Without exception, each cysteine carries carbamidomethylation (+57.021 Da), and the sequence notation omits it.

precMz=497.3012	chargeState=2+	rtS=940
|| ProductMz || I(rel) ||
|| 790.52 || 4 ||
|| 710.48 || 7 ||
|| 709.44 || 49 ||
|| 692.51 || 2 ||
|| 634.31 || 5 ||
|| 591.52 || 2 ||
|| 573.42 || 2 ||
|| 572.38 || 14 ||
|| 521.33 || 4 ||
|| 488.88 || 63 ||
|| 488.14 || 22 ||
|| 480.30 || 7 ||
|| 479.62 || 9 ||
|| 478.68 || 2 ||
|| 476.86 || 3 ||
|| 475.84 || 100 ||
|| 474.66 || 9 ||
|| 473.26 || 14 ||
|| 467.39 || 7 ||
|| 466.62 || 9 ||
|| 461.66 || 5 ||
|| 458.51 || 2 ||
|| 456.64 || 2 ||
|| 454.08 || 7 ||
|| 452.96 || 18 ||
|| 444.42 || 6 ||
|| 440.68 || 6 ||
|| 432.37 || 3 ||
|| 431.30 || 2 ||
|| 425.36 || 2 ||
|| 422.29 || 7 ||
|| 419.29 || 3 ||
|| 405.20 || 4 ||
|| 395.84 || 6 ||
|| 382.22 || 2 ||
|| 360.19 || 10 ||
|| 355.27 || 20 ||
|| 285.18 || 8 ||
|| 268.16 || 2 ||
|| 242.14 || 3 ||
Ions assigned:
y(3)	360.19
y(4)	473.26
y(5)	572.38
y(6)	709.44
y(6)^2	355.27
b(2)	285.18
b(3)	422.29
b(4)	521.33
b(5)	634.31
b(6)	790.52
b(7)^2	452.96
b(2)-NH3	268.16
b(3)-NH3	405.20
precursor-H2O^2	488.14
y(5) 13C	573.42
y(6) 13C	710.48
Top candidate: IK(+43.01)HVLRNA (low, 60%); or (+43.01)-IKHVLRNA (very low, 30%)
From protein: Ornithine aminotransferase (rocD, P38021) | Position in protein: 394-401 | Organism: Bacillus subtilis | Neutral mass: 992.588 Da

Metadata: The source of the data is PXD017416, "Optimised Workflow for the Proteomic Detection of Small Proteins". The sample was sourced from Bacillus subtilis subsp. subtilis str. 168. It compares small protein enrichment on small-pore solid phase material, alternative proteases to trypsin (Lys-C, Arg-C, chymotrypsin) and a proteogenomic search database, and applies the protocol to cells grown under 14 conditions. Recorded for this sample: strain: 168 trp+; material: cells; extract: Lys-C digest; method: LTQ Orbitrap Elite, CID. The enzyme used for digestion was trypsin. The peptide ions were fragmented by CID. Fragment masses are of low resolution, good to about 0.5 m/z.